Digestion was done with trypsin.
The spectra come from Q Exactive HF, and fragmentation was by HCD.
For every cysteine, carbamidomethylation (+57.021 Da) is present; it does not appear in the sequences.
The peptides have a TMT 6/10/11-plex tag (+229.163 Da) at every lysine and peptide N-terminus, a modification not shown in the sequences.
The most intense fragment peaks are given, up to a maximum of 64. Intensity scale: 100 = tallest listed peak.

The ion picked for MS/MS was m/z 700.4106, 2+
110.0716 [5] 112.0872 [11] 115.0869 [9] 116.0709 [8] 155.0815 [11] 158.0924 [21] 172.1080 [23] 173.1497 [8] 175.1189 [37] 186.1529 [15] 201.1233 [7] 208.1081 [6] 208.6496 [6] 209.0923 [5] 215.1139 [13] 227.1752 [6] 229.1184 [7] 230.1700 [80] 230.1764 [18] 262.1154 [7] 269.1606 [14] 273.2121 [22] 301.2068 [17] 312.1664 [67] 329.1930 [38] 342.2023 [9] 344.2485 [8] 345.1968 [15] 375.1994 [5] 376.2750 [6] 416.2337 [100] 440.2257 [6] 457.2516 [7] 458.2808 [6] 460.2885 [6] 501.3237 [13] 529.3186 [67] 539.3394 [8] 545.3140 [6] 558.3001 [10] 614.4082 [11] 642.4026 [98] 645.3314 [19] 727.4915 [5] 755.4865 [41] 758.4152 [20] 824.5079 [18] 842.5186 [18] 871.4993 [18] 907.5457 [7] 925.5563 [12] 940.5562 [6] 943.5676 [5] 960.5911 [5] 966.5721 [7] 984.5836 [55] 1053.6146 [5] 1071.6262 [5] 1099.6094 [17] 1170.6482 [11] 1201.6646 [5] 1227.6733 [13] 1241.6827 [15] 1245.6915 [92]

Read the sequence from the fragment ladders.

The neutral mass calculated from the precursor m/z 700.4106 and charge 2+ is 1398.807 Da.

y series, read from the C-terminus, starting from water plus a proton (19.018):
y1 175.1189: +156.1011 = R
y3 329.1930: +154.0741 = a gap consistent with G + P
y4 457.2516: +128.0586 = Q
y5 558.3001: +101.0485 = T
y6 645.3314: +87.0313 = S
y7 758.4152: +113.0838 = L/I
y8 871.4993: +113.0841 = L/I
y9 984.5836: +113.0843 = L/I
y10 1099.6094: +115.0258 = D
Between the last y ion and the whole peptide (MH+): 300.20 = A with the terminal +229.16

b ions in order from the N-terminus, measured from a proton (1.007):
b1 301.2068: +300.1995 = A with the terminal +229.16
b2 416.2337: +115.0269 = D
b3 529.3186: +113.0849 = L/I
b4 642.4026: +113.0840 = L/I
b5 755.4865: +113.0839 = L/I
b6 842.5186: +87.0321 = S
b7 943.5676: +101.0490 = T
b8 1071.6262: +128.0586 = Q
MH+ - H2O - last b ion: 310.18 = an unresolved gap

These singly charged ions give only part of the sequence: ADLLLSTQ[gap 154.0741]R. L = Leu or Ile.

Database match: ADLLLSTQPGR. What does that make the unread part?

- PG: calculated 154.074, observed 154.0741
Whole peptide: calculated 1398.803 Da, measured 1398.807.

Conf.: 99%
Ions assigned: 112.0872 imm. R-NH3; 155.0815 PG internal; 158.0924 y1-NH3; 175.1189 y1; 201.1233 LS internal; 215.1139 y2-NH3; 227.1752 LL internal; 229.1184 DL internal; 230.1700 cleaved tag; 273.2121 a1; 301.2068 b1; 312.1664 y3-NH3; 329.1930 y3; 342.2023 DLL internal; 416.2337 b2; 440.2257 y4-NH3; 457.2516 y4; 501.3237 a3; 529.3186 b3; 558.3001 y5; 614.4082 a4; 642.4026 b4; 645.3314 y6; 727.4915 a5; 755.4865 b5; 758.4152 y7; 824.5079 b6-H2O; 842.5186 b6; 871.4993 y8; 925.5563 b7-H2O; 943.5676 b7; 966.5721 y9-H2O; 984.5836 y9; 1053.6146 b8-H2O; 1071.6262 b8; 1099.6094 y10